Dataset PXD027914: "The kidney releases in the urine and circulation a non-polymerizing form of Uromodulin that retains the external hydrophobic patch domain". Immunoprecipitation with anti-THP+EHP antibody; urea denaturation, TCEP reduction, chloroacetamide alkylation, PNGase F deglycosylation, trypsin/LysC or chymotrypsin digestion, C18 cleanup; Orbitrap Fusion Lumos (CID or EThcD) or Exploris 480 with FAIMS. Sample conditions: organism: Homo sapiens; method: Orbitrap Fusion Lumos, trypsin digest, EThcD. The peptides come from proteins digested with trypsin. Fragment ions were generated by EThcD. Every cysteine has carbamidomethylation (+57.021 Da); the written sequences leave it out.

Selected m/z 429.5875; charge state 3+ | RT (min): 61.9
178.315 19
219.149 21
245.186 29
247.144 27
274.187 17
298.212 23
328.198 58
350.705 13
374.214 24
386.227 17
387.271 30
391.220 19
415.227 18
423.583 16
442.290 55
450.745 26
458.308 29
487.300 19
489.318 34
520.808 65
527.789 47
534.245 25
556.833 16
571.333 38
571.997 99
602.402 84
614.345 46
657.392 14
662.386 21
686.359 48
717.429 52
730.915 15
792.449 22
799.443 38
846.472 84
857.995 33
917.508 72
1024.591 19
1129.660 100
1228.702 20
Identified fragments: y2 +VR = 274.19, y3 +L = 387.27, y4 +A = 458.31, y9++ = 520.81, z4 = 442.29, z5 +E = 571.33, z6 +D = 686.36, z7 +L = 799.44, z9 +KP = 1024.59, b2 +FV = 247.14, b6++ = 350.71, b7++ +E = 415.23, b8++ +A = 450.75, c4 = 489.32, c5 +L = 602.40, c6 +D = 717.43, c7 +E = 846.47, c8 +A = 917.51, c10 +LV = 1129.66, a2 = 219.15, prec-H2O+++ = 423.58
First choice: FVKPLDEALVR
Probability: 0.99
Modifications: none | Elemental formula: C60H99N15O16 | Precursor error: +1.0 ppm | Matched intensity: 61% | Order not shown by the fragments: F1-V2, K3-P4